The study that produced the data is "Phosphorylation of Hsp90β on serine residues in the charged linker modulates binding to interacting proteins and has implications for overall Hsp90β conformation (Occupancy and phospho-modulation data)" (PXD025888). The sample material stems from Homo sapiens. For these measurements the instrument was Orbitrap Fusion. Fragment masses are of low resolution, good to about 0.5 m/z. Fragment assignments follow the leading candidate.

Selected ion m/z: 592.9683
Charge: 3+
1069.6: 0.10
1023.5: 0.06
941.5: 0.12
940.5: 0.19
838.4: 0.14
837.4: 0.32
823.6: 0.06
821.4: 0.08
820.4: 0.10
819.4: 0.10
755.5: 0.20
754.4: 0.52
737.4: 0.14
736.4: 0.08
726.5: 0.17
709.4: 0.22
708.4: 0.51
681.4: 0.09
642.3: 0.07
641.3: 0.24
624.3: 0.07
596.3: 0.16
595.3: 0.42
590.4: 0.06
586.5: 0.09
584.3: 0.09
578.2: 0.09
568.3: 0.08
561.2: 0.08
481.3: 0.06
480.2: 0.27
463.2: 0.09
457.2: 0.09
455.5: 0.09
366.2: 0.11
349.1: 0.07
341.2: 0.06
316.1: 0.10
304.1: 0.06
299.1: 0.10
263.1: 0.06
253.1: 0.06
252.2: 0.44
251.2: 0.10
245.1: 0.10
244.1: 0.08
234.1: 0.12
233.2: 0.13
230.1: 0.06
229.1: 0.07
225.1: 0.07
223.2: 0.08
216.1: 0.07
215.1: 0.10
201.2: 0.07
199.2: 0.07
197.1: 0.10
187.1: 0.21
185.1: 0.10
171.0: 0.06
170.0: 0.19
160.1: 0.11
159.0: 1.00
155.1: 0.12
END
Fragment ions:
y1 155.1
y2 252.2
y3 366.2
y4 480.2
y5 595.3
y6 708.4
y7 837.4
y8 1023.5
b3 341.2
b5 584.3
b6 641.3
b7 754.4
b8 940.5
b9 1069.6
y3-NH3 349.1
y4-NH3 463.2
y7-H2O 819.4
y7-NH3 820.4
b6-NH3 624.3
b7-H2O 736.4
b7-NH3 737.4
imm. W 159.0
y4 M+1 481.3
y5 M+1 596.3
b6 M+1 642.3
y6 M+1 709.4
b7 M+1 755.5
y7 M+1 838.4
b8 M+1 941.5
Possible sequences:
#1 K[+8.0142]GFNEGLWEIDNNPK[+8.0142], 0.99
Mods: a heavy SILAC label on K1 and a heavy SILAC label on K15
Formula: C67[13C]12H117N17[15N]4O25
Precursor error: +1.0 ppm
Intensity explained: 65%
Cleavages seen: 11 of 14
Source protein: PC4 and SFRS1-interacting protein (PSIP1, O75475)
Location: 75-89
Organism: Homo sapiens
Precursor neutral mass: 1775.883 Da
Stretches of unproven order: K1-F3, N4-E5